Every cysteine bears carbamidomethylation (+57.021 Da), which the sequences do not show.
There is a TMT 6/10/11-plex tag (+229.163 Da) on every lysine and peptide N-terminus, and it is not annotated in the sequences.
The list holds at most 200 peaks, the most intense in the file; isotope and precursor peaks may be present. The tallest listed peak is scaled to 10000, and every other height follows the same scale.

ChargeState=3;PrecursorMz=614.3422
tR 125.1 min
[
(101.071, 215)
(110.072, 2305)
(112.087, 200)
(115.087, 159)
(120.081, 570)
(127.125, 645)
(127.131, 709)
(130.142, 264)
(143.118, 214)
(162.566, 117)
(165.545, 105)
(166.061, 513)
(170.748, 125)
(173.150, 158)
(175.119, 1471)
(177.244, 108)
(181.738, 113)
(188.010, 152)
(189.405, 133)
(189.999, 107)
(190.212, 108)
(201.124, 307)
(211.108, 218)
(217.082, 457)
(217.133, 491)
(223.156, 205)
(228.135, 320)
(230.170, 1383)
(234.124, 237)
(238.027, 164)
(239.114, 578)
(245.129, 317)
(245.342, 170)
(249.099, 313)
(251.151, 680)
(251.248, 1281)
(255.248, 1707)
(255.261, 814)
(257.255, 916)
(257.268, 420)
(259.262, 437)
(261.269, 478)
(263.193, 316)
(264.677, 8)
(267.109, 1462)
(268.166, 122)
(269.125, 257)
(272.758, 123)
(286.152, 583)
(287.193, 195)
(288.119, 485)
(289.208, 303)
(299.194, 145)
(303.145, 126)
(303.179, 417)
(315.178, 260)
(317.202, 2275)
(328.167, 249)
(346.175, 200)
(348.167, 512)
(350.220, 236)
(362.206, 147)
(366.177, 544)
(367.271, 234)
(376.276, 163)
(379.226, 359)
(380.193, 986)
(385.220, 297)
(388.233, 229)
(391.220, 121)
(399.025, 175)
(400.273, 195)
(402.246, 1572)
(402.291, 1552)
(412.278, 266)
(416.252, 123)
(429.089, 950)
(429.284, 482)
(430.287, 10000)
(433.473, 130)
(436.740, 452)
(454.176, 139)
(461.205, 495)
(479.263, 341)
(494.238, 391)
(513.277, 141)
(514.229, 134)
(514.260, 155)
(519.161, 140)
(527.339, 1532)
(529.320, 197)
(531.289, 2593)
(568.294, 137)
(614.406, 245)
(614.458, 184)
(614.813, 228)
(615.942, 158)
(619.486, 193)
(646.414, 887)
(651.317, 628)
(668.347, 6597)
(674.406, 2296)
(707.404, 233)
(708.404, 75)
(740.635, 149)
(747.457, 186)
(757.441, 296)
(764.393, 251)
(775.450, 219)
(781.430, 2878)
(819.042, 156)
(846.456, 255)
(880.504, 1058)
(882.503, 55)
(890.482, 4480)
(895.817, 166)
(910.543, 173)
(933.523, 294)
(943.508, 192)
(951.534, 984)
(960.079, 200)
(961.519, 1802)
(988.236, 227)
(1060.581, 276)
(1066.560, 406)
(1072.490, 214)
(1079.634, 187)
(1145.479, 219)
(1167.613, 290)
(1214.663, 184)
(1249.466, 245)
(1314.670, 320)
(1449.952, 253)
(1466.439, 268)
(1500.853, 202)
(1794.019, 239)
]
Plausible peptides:
1. SLPFTDAVIHEVQR (0.99)
Elemental formula: C80[13C]4H134N21[15N]O24
Calculated monoisotopic mass: 1840.0046 Da
Mass error: +0.1 ppm
Cleavages seen: 13 of 13
Measured neutral mass: 1840.005 Da
Peak assignments: 175.119 [y1] | 303.179 [y2] | 402.246 [y3] | 531.289 [y4] | 668.347 [y5] | 781.430 [y6] | 391.220 [y6(2+)] | 880.504 [y7] | 951.534 [y8] | 1066.560 [y9] | 1167.613 [y10] | 1314.670 [y11] | 317.202 [b1] | 430.287 [b2] | 527.339 [b3] | 674.406 [b4] | 775.450 [b5] | 890.482 [b6] | 961.519 [b7] | 1060.581 [b8] | 286.152 [y2-17] | 385.220 [y3-17] | 513.277 [y4-18] | 514.260 [y4-17] | 651.317 [y5-17] | 933.523 [y8-18] | 412.278 [b2-18] | 757.441 [b5-18] | 943.508 [b7-18] | 289.208 [a1] | 402.291 [a2] | 646.414 [a4] | 747.457 [a5] | 217.082 [internal-TD] | 217.133 [internal-PF-28] | 223.156 [internal-IH-28] | 228.135 [internal-VQ] | 239.114 [internal-HE-28] | 245.129 [internal-PF] | 249.099 [internal-HE-18] | 251.151 [internal-IH] | 267.109 [internal-HE] | 288.119 [internal-TDA] | 328.167 [internal-PFT-18] | 346.175 [internal-PFT] | 348.167 [internal-HEV-18] | 350.220 [internal-VIH] | 366.177 [internal-HEV] | 380.193 [internal-IHE] | 461.205 [internal-PFTD] | 479.263 [internal-VIHE] | 494.238 [internal-HEVQ] | 101.071 [immonium Q] | 110.072 [immonium H] | 112.087 [immonium R-17] | 120.081 [immonium F] | 230.170 [intact tag] | 127.125 [reporter ion] | 127.131 [reporter ion] | 130.142 [reporter ion]

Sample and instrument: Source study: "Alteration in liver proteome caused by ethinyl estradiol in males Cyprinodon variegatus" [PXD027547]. The origin of the sample is Cyprinodon variegatus. Sample conditions: run type: fraction series; material: liver; sex: male; TMT mix: 5 ethinyl estradiol 100 ng/L pools and 5 solvent control (DMSO) pools; time: 7 days exposure. Peptides were generated by digestion with trypsin. Analysis was carried out on LTQ Orbitrap Elite.